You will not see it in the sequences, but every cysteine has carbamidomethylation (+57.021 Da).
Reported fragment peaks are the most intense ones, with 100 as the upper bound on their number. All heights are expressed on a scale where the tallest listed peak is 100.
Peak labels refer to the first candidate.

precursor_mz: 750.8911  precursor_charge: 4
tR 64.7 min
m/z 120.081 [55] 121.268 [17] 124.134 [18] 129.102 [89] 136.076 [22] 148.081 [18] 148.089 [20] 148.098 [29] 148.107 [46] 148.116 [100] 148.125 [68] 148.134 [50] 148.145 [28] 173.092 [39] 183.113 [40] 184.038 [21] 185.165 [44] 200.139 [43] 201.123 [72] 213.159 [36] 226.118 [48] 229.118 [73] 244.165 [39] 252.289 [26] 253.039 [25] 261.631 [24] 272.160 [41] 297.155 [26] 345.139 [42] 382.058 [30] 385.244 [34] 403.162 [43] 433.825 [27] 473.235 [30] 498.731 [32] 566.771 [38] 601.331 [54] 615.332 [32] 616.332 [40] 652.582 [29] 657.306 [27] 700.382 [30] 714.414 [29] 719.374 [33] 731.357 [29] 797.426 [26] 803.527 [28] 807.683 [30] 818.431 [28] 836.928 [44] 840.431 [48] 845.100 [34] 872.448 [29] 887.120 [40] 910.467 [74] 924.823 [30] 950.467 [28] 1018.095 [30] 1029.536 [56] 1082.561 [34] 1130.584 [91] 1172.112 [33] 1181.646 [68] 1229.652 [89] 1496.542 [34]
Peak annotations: {"y2+": 244.165, "y4+": 473.235, "y5+": 601.331, "y6+": 714.414, "y8+": 1029.536, "y9+": 1130.584, "y10+": 1229.652, "y10++": 615.332, "y12++": 700.382, "y16++": 910.467, "y24+++": 887.120, "y25+++": 924.823, "b2+": 229.118, "b7+": 797.426, "b10+": 1082.561, "y1-H2O+": 129.102, "y21-NH3++": 1172.112, "a2+": 201.123, "int. TAV": 272.160, "int. GDTA": 345.139, "F immonium": 120.081}
Candidate: LDLQNGRIDGVFGDTAVVTEWLKDNPK
Conf.: 99%
Intensity explained: 41% | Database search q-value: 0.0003 | Source protein: Putative ABC transporter arginine-binding protein 2 (artI, P30859) | Protein's organism: Escherichia coli | Order not shown by the fragments: L1-D2, Q4-R7, I8-G10, F12-T15, A16-V17, E20-W21, D24-N25, P26-K27

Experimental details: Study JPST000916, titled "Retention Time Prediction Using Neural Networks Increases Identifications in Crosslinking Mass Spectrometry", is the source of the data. This sample is of Escherichia coli origin. The study develops a neural network (xiRT) to predict chromatographic retention times of crosslinked peptides and uses them to rescore crosslink identifications. Data come from a DSS-crosslinked E. coli lysate separated by SEC, SCX, hSAX and reversed-phase chromatography, and from a crosslinked Fanconi anaemia monoubiquitin ligase complex separated by SCX and reversed phase. Conditions of this sample: material: Fanconi anaemia monoubiquitin ligase complex; extract: SCX fractionation; fraction: SCX 25 to 28. The peptides come from proteins digested with trypsin. Instrument of acquisition: Q Exactive.